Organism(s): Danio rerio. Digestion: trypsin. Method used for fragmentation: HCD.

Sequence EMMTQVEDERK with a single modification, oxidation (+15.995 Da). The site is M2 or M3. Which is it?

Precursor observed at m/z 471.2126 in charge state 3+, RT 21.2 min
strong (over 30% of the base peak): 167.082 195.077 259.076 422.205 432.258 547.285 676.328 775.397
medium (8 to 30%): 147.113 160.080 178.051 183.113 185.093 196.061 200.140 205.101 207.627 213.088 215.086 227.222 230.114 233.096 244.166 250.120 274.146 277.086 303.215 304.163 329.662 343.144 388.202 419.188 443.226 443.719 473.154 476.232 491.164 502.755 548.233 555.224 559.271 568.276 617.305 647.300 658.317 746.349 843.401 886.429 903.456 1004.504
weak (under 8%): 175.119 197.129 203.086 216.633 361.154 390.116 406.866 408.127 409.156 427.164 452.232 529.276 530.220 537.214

The modified site is M2, giving EM(+15.99)MTQVEDERK. There is a fit between b2+ at 277.086 and y9++ at 568.276 and M2, and none between b2+ at 277.086 and y9++ at 568.276 and M3.

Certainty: confident
Assignments: [(147.113, "y1+"), (205.101, "int(MT-CO)"), (207.627, "y3-H2O++"), (213.088, "b2-CH4SO+"), (215.086, "int(MT-H2O)"), (216.633, "y3++"), (230.114, "int(TQ)"), (233.096, "int(MT)"), (259.076, "b2-H2O+"), (274.146, "y4++"), (277.086, "b2+"), (303.215, "y2+"), (329.662, "y5-H2O++"), (343.144, "int(MTQ-H2O)"), (361.154, "int(MTQ)"), (388.202, "y6++"), (390.116, "b3-H2O+"), (408.127, "b3+"), (432.258, "y3+"), (443.226, "y7-H2O++"), (443.719, "y7-NH3++"), (452.232, "y7++"), (491.164, "b4-H2O+"), (502.755, "y8++"), (529.276, "y4-H2O+"), (530.220, "int(EDER)"), (547.285, "y4+"), (559.271, "y9-H2O++"), (568.276, "y9++"), (658.317, "y5-H2O+"), (676.328, "y5+"), (775.397, "y6+"), (886.429, "y7-NH3+"), (903.456, "y7+"), (1004.504, "y8+")]